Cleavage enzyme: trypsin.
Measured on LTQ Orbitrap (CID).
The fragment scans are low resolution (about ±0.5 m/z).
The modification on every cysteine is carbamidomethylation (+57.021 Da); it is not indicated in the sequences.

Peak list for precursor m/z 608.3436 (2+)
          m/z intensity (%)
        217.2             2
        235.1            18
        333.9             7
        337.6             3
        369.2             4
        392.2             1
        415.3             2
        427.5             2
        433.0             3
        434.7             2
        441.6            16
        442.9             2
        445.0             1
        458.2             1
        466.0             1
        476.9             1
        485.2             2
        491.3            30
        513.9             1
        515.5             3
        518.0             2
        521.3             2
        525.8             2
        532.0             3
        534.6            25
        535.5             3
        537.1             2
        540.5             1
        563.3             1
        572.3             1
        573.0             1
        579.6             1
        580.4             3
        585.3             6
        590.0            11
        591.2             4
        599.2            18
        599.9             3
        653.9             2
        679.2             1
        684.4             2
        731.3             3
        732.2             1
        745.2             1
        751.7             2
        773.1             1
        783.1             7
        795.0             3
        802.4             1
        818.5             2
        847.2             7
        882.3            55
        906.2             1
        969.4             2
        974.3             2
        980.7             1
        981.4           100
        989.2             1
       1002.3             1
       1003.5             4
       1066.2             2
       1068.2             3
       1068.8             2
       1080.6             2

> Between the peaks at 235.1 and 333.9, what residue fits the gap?
The gap comes to 98.8. The residue that fits is valine (V), residue mass 99.1.

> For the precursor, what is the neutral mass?
1214.673 Da, obtained as 2 × (m/z − 1.00728).

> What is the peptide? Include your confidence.
* VLRPAM(+15.99)VVVSE - confident, 99%

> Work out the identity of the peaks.
235.1  y2+
333.9  y3+
433.0  y4+
532.0  y5+
847.2  y8+
1003.5  y9+
369.2  b3+
537.1  b5+
684.4  b6+
783.1  b7+
882.3  b8+
441.6  b8++
981.4  b9+
491.3  b9++
534.6  b10++
599.2  precursor-H2O++

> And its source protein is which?
Protein GrpE (grpE, A0A2T5ILN4), residues 168 to 178.

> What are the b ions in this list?
b3, b5, b6, b7, b8, b9 and b10.

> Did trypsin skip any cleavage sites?
No missed sites.